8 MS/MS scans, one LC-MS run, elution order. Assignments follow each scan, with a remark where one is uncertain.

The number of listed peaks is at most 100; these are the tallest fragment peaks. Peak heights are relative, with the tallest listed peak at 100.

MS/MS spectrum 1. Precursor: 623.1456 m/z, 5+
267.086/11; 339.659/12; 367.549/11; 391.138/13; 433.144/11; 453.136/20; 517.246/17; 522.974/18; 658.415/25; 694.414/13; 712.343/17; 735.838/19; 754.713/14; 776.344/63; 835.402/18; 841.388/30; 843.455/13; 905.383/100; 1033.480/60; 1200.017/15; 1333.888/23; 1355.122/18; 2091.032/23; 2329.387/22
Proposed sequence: RKARRKLIYEKAKHYHKEYRQM[Oxidation]Y
Probability correct: 60%
Matched peaks:
517.25,y7(2+)
712.34,y5-64
735.84,y10(2+)
776.34,y5
835.40,y12(2+)
841.39,y6-64
905.38,y6
1033.48,y7

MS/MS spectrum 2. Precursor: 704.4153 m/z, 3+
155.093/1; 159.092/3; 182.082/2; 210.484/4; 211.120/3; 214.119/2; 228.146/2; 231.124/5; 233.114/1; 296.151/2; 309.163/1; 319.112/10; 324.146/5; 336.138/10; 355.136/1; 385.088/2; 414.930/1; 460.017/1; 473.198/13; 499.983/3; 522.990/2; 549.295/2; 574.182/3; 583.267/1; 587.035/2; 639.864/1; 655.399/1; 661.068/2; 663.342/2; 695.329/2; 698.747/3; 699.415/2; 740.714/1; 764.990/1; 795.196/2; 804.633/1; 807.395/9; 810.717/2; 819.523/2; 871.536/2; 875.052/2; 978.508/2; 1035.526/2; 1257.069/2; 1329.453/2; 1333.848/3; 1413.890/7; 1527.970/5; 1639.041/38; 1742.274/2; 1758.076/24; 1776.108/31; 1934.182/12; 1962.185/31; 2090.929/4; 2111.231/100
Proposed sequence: ARGPKKHLKRVAAPKHWM
Probability correct: 90%
Backbone bonds with an ion: 5 of 17
Stretches of unproven order: A1-R2, G3-A13, P14-K15
Matched peaks:
159.09,imm(W)
211.12,b2-17
228.15,b2
296.15,int HW-28
324.15,int HW
336.14,y2
473.20,y3
549.30,int PKHW
698.75,precursor-17(3+)
871.54,b8-17
1413.89,b13
1639.04,b15
1758.08,b16-18
1776.11,b16
1934.18,a17
1962.19,b17
2111.23,precursor

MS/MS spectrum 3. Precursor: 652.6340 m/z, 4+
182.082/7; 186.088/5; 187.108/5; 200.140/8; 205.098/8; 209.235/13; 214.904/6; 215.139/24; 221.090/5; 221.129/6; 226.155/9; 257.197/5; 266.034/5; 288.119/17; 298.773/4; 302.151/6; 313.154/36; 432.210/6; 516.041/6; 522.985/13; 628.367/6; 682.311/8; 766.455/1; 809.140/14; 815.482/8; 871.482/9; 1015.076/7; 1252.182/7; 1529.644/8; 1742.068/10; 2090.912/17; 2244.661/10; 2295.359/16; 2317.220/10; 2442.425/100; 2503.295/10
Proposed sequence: ADTLKVKDRKKKKKKGQEAGGFF
Probability correct: 60%
Matched peaks:
186.09,int GQ
205.10,int GF
215.14,int TL
257.20,int KK
288.12,b3
313.15,y2
628.37,b6
871.48,b8
2295.36,b21
2442.43,b22

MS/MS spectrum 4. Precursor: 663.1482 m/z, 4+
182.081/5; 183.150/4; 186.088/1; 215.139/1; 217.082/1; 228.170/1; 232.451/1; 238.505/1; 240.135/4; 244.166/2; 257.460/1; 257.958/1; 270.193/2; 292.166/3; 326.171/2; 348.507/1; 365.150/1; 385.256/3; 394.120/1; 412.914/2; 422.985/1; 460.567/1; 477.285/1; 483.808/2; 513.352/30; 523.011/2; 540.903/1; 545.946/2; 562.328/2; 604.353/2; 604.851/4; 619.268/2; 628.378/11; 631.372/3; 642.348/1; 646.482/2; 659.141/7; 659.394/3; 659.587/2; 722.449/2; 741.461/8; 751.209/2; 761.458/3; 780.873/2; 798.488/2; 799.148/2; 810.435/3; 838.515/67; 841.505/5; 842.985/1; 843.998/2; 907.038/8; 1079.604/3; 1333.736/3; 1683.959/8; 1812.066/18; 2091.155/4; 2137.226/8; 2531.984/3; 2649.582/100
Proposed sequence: KENLRKFYKGKKYKPLDLRPK
Probability correct: 90%
Backbone bonds with an ion: 9 of 20
Source protein: Large ribosomal subunit protein uL29 (RPL35, P42766)
Stretches of unproven order: K1-L4, R5-Y8, G10-Y13, L18-R19, P20-K21
Matched peaks:
240.14,b2-18
244.17,y2
270.19,int LR
292.17,int YK
326.17,int PLD
477.29,int YKGK
483.81,y8(2+)
513.35,y4
604.35,b9(2+)
628.38,y5
722.45,y17(3+)
741.46,y6
838.52,y7
1079.60,b8
1683.96,b13
1812.07,b14
2137.23,b17
2649.58,precursor

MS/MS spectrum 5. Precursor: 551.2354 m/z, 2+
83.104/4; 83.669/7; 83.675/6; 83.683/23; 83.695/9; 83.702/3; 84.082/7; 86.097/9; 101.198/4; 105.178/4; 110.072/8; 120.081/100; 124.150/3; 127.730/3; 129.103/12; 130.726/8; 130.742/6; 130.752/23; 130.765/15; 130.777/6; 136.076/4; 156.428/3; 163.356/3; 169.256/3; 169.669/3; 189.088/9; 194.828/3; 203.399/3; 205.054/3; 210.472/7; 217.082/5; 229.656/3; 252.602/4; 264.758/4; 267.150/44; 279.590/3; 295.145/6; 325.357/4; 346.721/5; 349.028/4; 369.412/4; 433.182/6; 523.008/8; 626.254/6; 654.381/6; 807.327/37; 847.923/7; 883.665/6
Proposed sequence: no confident match

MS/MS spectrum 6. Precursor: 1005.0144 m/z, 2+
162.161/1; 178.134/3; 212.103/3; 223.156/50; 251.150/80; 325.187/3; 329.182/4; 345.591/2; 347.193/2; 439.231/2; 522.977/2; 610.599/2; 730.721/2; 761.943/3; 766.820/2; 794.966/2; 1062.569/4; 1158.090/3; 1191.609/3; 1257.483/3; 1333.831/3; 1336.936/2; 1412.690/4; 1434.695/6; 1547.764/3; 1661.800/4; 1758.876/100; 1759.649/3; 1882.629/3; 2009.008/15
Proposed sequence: HLPNLNEEQRNGFIQSL
Probability correct: 90%
Backbone bonds with an ion: 5 of 16
Source protein: Immunoglobulin G-binding protein A (spa, P38507)
Stretches of unproven order: H1-L2, P3-L5, N6-E7, Q9-I14, Q15-L17
Matched peaks:
212.10,int PN
223.16,a2
251.15,b2
325.19,int LPN
329.18,y3-18
347.19,y3
439.23,int PNLN
1062.57,y9
1191.61,y10
1434.70,y12
1758.88,y15
2009.01,precursor

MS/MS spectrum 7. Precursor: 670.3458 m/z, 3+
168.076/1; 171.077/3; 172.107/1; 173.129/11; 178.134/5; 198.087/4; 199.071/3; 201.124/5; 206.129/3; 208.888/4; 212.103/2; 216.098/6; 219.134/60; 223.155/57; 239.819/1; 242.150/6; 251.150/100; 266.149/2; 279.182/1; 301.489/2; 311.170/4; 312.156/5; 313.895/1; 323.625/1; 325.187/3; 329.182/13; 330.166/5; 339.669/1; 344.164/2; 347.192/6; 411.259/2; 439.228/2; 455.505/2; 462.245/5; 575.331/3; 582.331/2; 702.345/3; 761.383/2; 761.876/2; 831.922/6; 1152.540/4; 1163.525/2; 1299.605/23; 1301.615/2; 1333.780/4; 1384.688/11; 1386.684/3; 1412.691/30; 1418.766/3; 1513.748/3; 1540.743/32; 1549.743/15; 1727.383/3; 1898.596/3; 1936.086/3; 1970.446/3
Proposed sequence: HLPNLNEEQRNGFIQSL
Probability correct: 90%
Backbone bonds with an ion: 6 of 16
Source protein: Immunoglobulin G-binding protein A (spa, P38507)
Stretches of unproven order: H1-L2, P3-N4, N6-F13, S16-L17
Matched peaks:
198.09,int QS-18
201.12,y2-18
212.10,int PN
216.10,int QS
219.13,y2
223.16,a2
242.15,int IQ
251.15,b2
325.19,int LPN
329.18,y3-18
330.17,y3-17
347.19,y3
439.23,int PNLN
462.25,b4
575.33,b5
761.38,y7-17
831.92,b14(2+)
1549.74,b13

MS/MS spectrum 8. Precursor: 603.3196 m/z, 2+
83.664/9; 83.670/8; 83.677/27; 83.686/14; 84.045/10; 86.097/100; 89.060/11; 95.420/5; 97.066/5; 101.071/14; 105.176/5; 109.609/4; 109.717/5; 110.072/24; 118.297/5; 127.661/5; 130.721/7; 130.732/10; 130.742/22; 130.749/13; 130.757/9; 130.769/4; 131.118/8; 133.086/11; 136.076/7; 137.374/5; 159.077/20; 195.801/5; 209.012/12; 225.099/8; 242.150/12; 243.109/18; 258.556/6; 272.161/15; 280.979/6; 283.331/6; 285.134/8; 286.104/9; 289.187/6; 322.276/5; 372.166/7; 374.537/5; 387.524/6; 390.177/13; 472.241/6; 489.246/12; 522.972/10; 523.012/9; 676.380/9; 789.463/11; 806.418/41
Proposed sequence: TGLQGFLVFHS
Probability correct: 99%
Backbone bonds with an ion: 6 of 10
Stretches of unproven order: T1-G2, G5-L7, H10-S11
Matched peaks:
84.05,imm(Q-17)
86.10,imm(L/I)
101.07,imm(Q)
110.07,imm(H)
159.08,b2
225.10,y2-18
242.15,int LQ
243.11,y2
272.16,b3
285.13,int FH
372.17,y3-18
390.18,y3
489.25,y4
806.42,y7

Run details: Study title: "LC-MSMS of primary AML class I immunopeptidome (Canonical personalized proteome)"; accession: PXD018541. The sample originates from Homo sapiens. About 98 million thawed leukemic blasts were snap-frozen. MHC class I peptides were immunopurified and analysed by label-free LC-MS/MS on a Q Exactive HF, mostly in two technical replicates per sample. Sample conditions: material: leukemic blasts; clinical group: acute myeloid leukemia; extract: MHC class I peptides. Protease digestion: not performed. Which instrument? Q Exactive HF.